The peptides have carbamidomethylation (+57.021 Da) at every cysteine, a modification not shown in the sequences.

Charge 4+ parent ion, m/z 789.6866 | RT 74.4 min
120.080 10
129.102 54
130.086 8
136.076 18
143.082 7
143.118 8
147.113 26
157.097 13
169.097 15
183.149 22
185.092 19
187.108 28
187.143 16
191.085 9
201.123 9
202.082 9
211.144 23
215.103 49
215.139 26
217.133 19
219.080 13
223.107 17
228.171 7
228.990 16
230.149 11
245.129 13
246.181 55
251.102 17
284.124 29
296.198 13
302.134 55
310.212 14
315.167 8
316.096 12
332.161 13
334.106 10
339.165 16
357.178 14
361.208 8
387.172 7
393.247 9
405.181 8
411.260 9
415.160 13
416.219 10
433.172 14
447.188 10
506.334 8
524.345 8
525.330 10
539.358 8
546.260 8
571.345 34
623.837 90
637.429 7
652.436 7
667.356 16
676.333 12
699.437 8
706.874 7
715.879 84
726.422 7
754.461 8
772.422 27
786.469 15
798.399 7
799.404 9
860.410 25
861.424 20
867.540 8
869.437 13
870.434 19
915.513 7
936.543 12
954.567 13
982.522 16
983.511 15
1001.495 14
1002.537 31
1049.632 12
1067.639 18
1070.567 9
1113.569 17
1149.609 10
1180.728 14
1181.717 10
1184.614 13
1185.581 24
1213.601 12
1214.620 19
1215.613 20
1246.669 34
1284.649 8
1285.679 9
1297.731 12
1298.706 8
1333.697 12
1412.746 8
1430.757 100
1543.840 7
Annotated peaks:
* 147.113 = y(1) +K
* 246.181 = y(2) +V
* 361.208 = y(3) +D
* 571.345 = y(5) +PI
* 699.437 = y(6) +K
* 786.469 = y(7) +S
* 915.513 = y(8) +E
* 1002.537 = y(9) +S
* 1149.609 = y(10) +F
* 1246.669 = y(11) +P
* 623.837 = y(11)++
* 1333.697 = y(12) +S
* 667.356 = y(12)++
* 1430.757 = y(13) +P
* 715.879 = y(13)++
* 1543.840 = y(14) +I
* 772.422 = y(14)++
* 215.103 = b(2) +VD
* 302.134 = b(3) +S
* 433.172 = b(4) +M
* 546.260 = b(5) +I
* 860.410 = b(8) +SNL
* 129.102 = y(1)-H2O
* 130.086 = y(1)-NH3
* 228.171 = y(2)-H2O
* 1412.746 = y(13)-H2O
* 706.874 = y(13)-H2O++
* 284.124 = b(3)-H2O
* 415.160 = b(4)-H2O
* 187.108 = a(2)
* 405.181 = a(4)
* 157.097 = internal-PS-CO
* 183.149 = internal-PL-CO
* 185.092 = internal-PS
* 187.143 = internal-LT-CO
* 191.085 = internal-SM-CO
* 201.123 = internal-IS
* 202.082 = internal-SN
* 211.144 = internal-PL
* 215.139 = internal-LT
* 217.133 = internal-PF-CO
* 219.080 = internal-SM
* 230.149 = internal-TK
* 245.129 = internal-PF
* 310.212 = internal-PLV
* 315.167 = internal-ISN
* 316.096 = internal-DSM-H2O
* 332.161 = internal-SMI
* 334.106 = internal-DSM
* 411.260 = internal-PLVT
* 447.188 = internal-DSMI
* 524.345 = internal-PLVTI
* 637.429 = internal-PLVTII
* 676.333 = internal-PFSESK
* 120.080 = immonium F
Putative IDs:
  VDSMISNLTKPLVTIIPSPFSESKPIDVK 99%
Monoisotopic mass: 3154.7199 Da
Matched intensity: 68%
Bonds covered: 18 of 28
Neutral mass: 3154.717 Da
Residues the ladder does not order: V1-D2, S6-L8, T9-I15, P25-I26

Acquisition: The sample: organism: Metallosphaera javensis and Candidatus Micrarchaeota ARM-1; material: whole cells; treatment: co-culture with symbiont ARM-1. enzyme=trypsin. MS2 spectra: HCD, acquired on Orbitrap Exploris 480.